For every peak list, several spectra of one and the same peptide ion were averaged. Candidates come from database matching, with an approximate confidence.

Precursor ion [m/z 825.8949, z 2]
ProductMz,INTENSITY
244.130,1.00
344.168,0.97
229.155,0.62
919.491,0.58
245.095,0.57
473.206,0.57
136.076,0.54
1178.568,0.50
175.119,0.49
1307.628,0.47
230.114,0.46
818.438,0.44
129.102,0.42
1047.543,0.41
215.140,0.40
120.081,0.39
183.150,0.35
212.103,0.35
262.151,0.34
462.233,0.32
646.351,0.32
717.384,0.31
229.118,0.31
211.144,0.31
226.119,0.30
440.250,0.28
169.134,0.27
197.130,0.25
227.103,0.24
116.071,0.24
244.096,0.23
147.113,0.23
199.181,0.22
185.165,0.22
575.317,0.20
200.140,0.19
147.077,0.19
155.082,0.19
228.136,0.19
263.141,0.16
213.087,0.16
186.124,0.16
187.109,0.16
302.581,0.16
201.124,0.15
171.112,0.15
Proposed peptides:
#1 [Acetyl]-AMVEMQTTAALAESR, 0.99
Modifications: acetylation on the N-terminus | Chemical formula: C67H115N19O25S2 | Monoisotopic mass: 1649.7753 Da | Intensity explained: 57% | Source protein: Phosphate transport system permease protein PstA (pstA, P07654) | Species: Escherichia coli | Residues whose order the peaks leave open: A1-M2, A12-E13
Annotated peaks: 175.12 -> y1 | 262.15 -> y2 | 462.23 -> y4 | 575.32 -> y5 | 646.35 -> y6 | 717.38 -> y7 | 818.44 -> y8 | 919.49 -> y9 | 1047.54 -> y10 | 1178.57 -> y11 | 1307.63 -> y12 | 245.10 -> b2 | 344.17 -> b3 | 473.21 -> b4 | 201.12 -> int. VE-CO | 212.10 -> int. QT-H2O | 226.12 -> int. TAA-H2O | 229.12 -> int. VE | 230.11 -> int. QT | 244.13 -> int. TAA

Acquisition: The sample was taken from Escherichia coli. The spectra were recorded with HCD fragmentation.